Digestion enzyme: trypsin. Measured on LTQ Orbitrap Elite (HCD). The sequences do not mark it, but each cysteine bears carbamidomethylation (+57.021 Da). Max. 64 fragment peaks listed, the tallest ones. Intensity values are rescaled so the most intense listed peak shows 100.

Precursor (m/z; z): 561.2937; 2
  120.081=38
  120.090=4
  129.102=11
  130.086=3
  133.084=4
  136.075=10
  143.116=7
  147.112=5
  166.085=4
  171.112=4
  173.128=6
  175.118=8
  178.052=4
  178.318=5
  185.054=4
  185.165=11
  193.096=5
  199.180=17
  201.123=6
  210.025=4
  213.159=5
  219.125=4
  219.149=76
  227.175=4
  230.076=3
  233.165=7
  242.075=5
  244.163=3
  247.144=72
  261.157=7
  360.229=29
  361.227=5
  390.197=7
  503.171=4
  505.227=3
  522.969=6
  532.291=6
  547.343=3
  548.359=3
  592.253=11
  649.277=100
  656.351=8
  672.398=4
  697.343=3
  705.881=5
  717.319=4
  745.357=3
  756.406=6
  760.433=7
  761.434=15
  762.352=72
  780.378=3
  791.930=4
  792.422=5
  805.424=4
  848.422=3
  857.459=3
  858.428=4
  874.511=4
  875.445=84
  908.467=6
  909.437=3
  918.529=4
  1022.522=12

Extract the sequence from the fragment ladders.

For the precursor at m/z 561.2937 in charge state 2+, the neutral mass is 1120.573 Da.

y series, reading in from the C-terminus, initial value water plus a proton (19.018):
y1 147.112: +128.094 = K
y3 390.197: +243.085 = a gap (could be D + Q, or E + N, or G + W, in either order)
y4 505.227: +115.030 = D
y5 592.253: +87.026 = S
y6 649.277: +57.024 = G
y7 762.352: +113.075 = L/I
y8 875.445: +113.093 = L/I
y9 1022.522: +147.077 = F
Mass difference, last y ion to MH+: 99.06 = V

b ladder, read from the N-terminal end, beginning with a proton (1.007):
b2 247.144: +246.137 = a gap (could be F + V, in either order)
b3 360.229: +113.085 = L/I

Partial sequence: VFLLGSD{243.085}K. Each L may be isoleucine.

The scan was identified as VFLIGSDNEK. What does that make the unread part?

243.085 Da is NE, whose residues add up to 243.086.
Peptide mass: 1120.576 Da (calculated).

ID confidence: 0.99
Peak assignments:
649.28: y6
875.45: y8
219.15: a2
247.14: b2
762.35: y7
120.08: imm(F)
360.23: b3
199.18: internal LI-28
1022.52: y9
592.25: y5
129.10: y1-18
390.20: y3
233.17: internal FL-28
143.12: internal IG-28
261.16: internal FL
147.11: y1
858.43: y8-17
171.11: internal IG
227.18: internal LI
130.09: y1-17
230.08: internal DN
505.23: y4